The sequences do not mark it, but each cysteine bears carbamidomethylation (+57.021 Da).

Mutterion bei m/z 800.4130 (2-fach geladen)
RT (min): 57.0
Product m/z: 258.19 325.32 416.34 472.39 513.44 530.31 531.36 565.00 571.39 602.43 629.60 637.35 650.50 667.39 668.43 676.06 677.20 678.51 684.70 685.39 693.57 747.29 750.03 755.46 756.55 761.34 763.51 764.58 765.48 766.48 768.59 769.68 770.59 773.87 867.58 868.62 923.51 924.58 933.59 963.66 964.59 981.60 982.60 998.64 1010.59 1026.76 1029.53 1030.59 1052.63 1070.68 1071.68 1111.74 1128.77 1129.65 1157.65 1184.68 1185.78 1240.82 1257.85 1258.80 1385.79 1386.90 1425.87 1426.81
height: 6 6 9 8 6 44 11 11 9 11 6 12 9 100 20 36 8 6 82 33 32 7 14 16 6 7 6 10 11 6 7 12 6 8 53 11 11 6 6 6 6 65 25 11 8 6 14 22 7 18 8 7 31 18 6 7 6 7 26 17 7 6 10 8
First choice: TLQEFNSLHNQIR
Match confidence: 99%
Modified residues: none
Molecular formula: C69H110N22O22
Calculated monoisotopic mass: 1598.8165 Da
Precursor error: -3.2 ppm
Protein match: Uncharacterized protein (mhp350, Q600V4)
Residues: 476-488
Precursor neutral mass: 1598.811 Da
Peak labels: 667.39 y5, 684.70 y11-H2O²⁺, 981.60 y8, 867.58 y7, 530.31 y4, 693.57 y11²⁺, 1128.77 y9, 1257.85 y10, 982.60 y8+i, 668.43 y5+i, 1070.68 b9, 1129.65 y9+i, 1258.80 y10+i, 750.03 y12²⁺, 868.62 y7+i, 531.36 y4+i, 565.00 y9²⁺, 602.43 b5-NH3, 1425.87 b12, 416.34 y3, 650.50 y5-NH3, 472.39 b4, 1426.81 b12+i, 1071.68 b9+i, 1385.79 y11, 1240.82 y10-NH3, 1184.68 b10, 1052.63 b9-H2O, 1111.74 y9-NH3, 629.60 y10²⁺, 933.59 b8, 964.59 y8-NH3, 763.51 y6-NH3, 325.32 b3-H2O, 1386.90 y11+i, 513.44 y4-NH3, 963.66 y8-H2O, 1185.78 b10+i

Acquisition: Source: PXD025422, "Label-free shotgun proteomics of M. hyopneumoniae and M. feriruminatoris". Species listed for the study: Mesomycoplasma hyopneumoniae 232 and Mycoplasma feriruminatoris. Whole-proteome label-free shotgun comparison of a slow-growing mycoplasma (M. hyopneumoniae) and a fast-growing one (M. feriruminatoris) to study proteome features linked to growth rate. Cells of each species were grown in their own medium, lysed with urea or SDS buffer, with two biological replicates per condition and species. Experimental condition: strain: 232; material: cells; medium: Hayflick medium without glucose with 0.5% sodium pyruvate; time: 48 h growth. Peptides were produced with trypsin as the protease. The measurements used LTQ Orbitrap Velos as the mass spectrometer and CID for fragmentation. Fragment m/z values are accurate only to about 0.5.